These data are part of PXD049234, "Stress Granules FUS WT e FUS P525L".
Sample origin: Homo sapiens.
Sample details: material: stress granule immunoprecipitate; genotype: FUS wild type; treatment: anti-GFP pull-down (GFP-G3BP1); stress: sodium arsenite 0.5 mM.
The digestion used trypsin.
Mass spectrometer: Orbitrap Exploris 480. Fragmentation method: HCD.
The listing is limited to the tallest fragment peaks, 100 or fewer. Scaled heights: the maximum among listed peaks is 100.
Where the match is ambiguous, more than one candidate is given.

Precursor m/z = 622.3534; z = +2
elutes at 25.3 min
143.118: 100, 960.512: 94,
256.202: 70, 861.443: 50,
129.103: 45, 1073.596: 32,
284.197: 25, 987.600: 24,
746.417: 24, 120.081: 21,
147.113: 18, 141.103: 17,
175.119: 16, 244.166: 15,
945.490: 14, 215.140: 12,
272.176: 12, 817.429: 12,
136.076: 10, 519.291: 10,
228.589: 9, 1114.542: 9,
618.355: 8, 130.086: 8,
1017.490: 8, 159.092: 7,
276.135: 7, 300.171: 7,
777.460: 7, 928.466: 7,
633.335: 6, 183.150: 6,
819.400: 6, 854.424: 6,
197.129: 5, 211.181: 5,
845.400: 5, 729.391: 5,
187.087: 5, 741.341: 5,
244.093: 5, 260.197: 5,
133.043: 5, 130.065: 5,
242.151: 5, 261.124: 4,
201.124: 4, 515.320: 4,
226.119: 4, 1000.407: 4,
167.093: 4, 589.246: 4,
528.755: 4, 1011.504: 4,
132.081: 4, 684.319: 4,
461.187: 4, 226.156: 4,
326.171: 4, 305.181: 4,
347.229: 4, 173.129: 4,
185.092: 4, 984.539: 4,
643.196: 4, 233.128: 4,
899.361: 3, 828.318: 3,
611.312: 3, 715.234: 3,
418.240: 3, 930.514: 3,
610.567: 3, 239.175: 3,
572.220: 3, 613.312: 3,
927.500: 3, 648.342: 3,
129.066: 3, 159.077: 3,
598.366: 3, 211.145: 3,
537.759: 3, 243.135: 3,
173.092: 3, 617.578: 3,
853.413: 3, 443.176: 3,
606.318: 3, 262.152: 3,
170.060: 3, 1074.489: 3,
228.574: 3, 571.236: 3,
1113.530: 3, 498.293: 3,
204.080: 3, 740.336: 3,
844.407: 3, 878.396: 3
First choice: (cam)-ILVDQVTGVSR
Est. probability: 85%
Could also be: something unlisted (prob. 15%)
Elemental formula: C53H94N16O18
Monoisotopic mass: 1242.6932 Da
Precursor error: -0.8 ppm
Matched intensity: 48%
Bonds covered: 9 of 10
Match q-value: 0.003
Observed mass: 1242.692 Da
Order not shown by the fragments: G8-V9
Peak annotations: 175.119: y1, 262.152: y2, 418.240: y4, 519.291: y5, 618.355: y6, 746.417: y7, 861.443: y8, 960.512: y9, 1073.596: y10, 284.197: b2, 498.293: b4, 729.391: y7-NH3, 143.118: a1, 256.202: a2, 159.077: TG internal, 173.129: VT-CO internal, 201.124: VT internal, 244.093: DQ internal